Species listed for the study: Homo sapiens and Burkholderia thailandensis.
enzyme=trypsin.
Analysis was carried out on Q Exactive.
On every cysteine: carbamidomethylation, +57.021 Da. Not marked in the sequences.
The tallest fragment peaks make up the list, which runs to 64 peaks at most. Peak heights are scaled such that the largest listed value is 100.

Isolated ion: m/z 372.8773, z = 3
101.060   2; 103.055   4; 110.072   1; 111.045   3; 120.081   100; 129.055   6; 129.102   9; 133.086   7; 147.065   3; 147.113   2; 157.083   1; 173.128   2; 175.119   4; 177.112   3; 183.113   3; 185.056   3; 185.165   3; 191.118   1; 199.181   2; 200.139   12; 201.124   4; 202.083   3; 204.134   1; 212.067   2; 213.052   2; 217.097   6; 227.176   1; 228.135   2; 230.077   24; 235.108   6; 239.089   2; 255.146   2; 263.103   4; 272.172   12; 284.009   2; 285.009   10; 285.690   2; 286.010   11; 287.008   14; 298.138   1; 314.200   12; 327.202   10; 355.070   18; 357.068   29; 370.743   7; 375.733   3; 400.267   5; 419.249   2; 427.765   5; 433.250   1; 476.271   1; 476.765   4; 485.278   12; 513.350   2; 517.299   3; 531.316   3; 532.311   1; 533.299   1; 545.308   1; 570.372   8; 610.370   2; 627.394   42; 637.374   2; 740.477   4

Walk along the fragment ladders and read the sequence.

The precursor at m/z 372.8773 with charge 3+ has a neutral mass of 1115.610 Da.

From the C-terminus, the y series, with water plus one proton (19.018) as its origin:
y1 175.119: +156.101 = R
y2 272.172: +97.053 = P
y3 400.267: +128.095 = K
y4 513.350: +113.083 = L/I
y5 570.372: +57.022 = G
y6 627.394: +57.022 = G
y7 740.477: +113.083 = L/I
From: last y ion; to: whole peptide (MH+); difference: 376.14 = a gap, left open

Combined: {376.14}LGGLKPR. These steps give only the mass of each gap. L = Leu or Ile.

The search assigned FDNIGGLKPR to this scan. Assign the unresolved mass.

FDN weighs 376.138, for the gap of 376.14.
Whole peptide: calculated 1115.609 Da, measured 1115.610.

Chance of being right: 99%
Annotated peaks:
120.081	F immonium
175.119	y(1)
200.139	internal NI-CO
202.083	internal DN-CO
228.135	internal NI
230.077	internal DN
235.108	a(2)
255.146	y(2)-NH3
263.103	b(2)
272.172	y(2)
285.690	y(5)(2+)
314.200	y(6)(2+)
370.743	y(7)(2+)
400.267	y(3)
419.249	y(8)-NH3(2+)
427.765	y(8)(2+)
476.271	y(9)-H2O(2+)
476.765	y(9)-NH3(2+)
485.278	y(9)(2+)
513.350	y(4)
570.372	y(5)
610.370	y(6)-NH3
627.394	y(6)
740.477	y(7)